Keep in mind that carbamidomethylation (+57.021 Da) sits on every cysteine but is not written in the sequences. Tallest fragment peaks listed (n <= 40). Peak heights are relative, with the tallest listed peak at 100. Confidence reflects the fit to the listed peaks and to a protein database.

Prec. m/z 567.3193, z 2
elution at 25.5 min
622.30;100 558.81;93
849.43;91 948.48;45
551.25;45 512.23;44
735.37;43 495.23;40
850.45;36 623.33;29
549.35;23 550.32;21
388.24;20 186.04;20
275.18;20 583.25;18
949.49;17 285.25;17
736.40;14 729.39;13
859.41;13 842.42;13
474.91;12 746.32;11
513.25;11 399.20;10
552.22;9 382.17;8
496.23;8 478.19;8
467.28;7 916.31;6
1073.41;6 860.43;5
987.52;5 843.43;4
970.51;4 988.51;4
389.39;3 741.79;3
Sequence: ANVNLAYLGAK 90%
Calculated monoisotopic mass: 1132.6241 Da; Precursor error: -0.0 ppm; Explained intensity: 82%; Observed mass: 1132.624 Da
Matched peaks:
186.04 → b2
275.18 → y3
285.25 → b3
382.17 → b4-NH3
388.24 → y4
389.39 → y4 isotope
399.20 → b4
474.91 → y9++
495.23 → b5-NH3
496.23 → b5-NH3 isotope
512.23 → b5
513.25 → b5 isotope
551.25 → y5
552.22 → y5 isotope
583.25 → b6
622.30 → y6
623.33 → y6 isotope
729.39 → b7-NH3
735.37 → y7
736.40 → y7 isotope
746.32 → b7
842.42 → b8-NH3
843.43 → b8-NH3 isotope
849.43 → y8
850.45 → y8 isotope
859.41 → b8
860.43 → b8 isotope
916.31 → b9
948.48 → y9
949.49 → y9 isotope
970.51 → b10-NH3
987.52 → b10
988.51 → b10 isotope

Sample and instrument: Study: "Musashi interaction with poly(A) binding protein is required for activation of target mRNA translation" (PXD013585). Origin (species): Xenopus laevis. Experimental condition: material: oocytes; extract: glutathione pull-down, in-gel tryptic digest. Cleavage enzyme: trypsin. Instrument of acquisition: LTQ Orbitrap Velos. Fragment tolerance: 0.5 m/z.